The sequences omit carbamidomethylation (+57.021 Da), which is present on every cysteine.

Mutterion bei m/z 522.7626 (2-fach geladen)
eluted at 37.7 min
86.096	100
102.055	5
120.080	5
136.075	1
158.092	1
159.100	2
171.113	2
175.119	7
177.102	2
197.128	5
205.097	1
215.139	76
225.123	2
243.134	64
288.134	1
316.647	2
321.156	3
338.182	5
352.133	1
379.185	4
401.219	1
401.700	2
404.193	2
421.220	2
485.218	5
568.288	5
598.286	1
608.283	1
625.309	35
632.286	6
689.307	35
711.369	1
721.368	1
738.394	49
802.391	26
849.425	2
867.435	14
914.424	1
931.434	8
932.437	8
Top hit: IEIGFM[Oxidation]YR
ID confidence: 99%
Formula: C48H73N11O13S
Theoretical neutral mass: 1043.5110 Da
Matched intensity: 95%
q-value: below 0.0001
Measured neutral mass: 1043.511 Da
Residues whose order the peaks leave open: none
Ion assignments: [(86.096, "Imm-L/I"), (102.055, "Imm-E"), (120.080, "Imm-F"), (136.075, "Imm-Y"), (158.092, "y1-NH3"), (171.113, "internal IG"), (175.119, "y1"), (177.102, "internal GF-CO"), (205.097, "internal GF"), (215.139, "a2"), (225.123, "b2-H2O"), (243.134, "b2"), (316.647, "y4²⁺"), (321.156, "y2-NH3"), (338.182, "y2"), (352.133, "internal GFM[Oxidation]"), (401.700, "y6²⁺"), (421.220, "y3-CH4SO"), (485.218, "y3"), (568.288, "y4-CH4SO"), (625.309, "y5-CH4SO"), (632.286, "y4"), (689.307, "y5"), (738.394, "y6-CH4SO"), (802.391, "y6"), (867.435, "y7-CH4SO"), (931.434, "y7"), (932.437, "y7 M+1")]

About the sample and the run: Species sampled: Prevotella intermedia ATCC 25611 = DSM 20706. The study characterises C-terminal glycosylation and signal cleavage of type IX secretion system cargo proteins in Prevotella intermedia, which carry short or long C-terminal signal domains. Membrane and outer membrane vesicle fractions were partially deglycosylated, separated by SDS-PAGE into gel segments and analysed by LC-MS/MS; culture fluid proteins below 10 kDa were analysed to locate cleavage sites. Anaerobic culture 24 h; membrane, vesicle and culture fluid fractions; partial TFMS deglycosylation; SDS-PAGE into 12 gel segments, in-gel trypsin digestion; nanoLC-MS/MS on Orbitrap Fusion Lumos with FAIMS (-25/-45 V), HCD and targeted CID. The sample: strain: ATCC 25611; medium: brain-heart infusion and tryptic soy broth with hemin, vitamin K and cysteine; time: 24 h growth. Proteins were subjected to digestion with trypsin. Recorded on Orbitrap Fusion Lumos.